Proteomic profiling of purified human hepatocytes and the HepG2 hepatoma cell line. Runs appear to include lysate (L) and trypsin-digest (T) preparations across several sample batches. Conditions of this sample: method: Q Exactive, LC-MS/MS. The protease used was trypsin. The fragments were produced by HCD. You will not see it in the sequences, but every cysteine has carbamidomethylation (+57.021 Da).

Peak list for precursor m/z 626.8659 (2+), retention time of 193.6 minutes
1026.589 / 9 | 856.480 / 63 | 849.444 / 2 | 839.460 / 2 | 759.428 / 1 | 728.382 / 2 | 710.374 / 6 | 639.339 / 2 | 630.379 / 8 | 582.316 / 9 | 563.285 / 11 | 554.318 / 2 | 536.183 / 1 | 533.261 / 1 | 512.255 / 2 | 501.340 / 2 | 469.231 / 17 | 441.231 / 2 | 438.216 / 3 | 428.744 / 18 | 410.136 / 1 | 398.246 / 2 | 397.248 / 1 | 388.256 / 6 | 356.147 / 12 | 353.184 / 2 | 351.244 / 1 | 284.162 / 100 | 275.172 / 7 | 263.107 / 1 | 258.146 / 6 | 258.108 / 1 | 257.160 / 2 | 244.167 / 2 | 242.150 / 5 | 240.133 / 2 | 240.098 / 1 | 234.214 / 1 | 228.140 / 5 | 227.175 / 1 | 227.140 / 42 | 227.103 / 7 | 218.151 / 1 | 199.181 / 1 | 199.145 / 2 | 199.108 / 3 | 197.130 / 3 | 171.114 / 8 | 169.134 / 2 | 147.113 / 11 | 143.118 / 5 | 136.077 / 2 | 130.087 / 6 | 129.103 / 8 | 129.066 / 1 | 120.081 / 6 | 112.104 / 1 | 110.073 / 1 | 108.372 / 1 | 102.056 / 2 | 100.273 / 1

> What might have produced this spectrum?
[Acetyl]-AIGLPEELIQK
Certainty: 99%

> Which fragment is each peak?
- 147.113: y1 +K
- 275.172: y2 +Q
- 388.256: y3 +I
- 501.340: y4 +L
- 630.379: y5 +E
- 759.428: y6 +E
- 856.480: y7 +P
- 428.744: y7(2+)
- 1026.589: y9 +GL
- 227.140: b2 +[Acetyl]-AI
- 284.162: b3 +G
- 397.248: b4 +L
- 129.103: y1-H2O
- 130.087: y1-NH3
- 257.160: y2-H2O
- 258.146: y2-NH3
- 839.460: y7-NH3
- 199.145: a2
- 143.118: int IG-CO
- 171.114: int IG
- 199.108: int PE-CO
- 199.181: int LI-CO
- 227.103: int PE
- 227.175: int LI
- 242.150: int IQ
- 356.147: int PEE
- 469.231: int LPEE
- 582.316: int PEELI
- 710.374: int PEELIQ
- 102.056: immonium E

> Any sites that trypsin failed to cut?
No.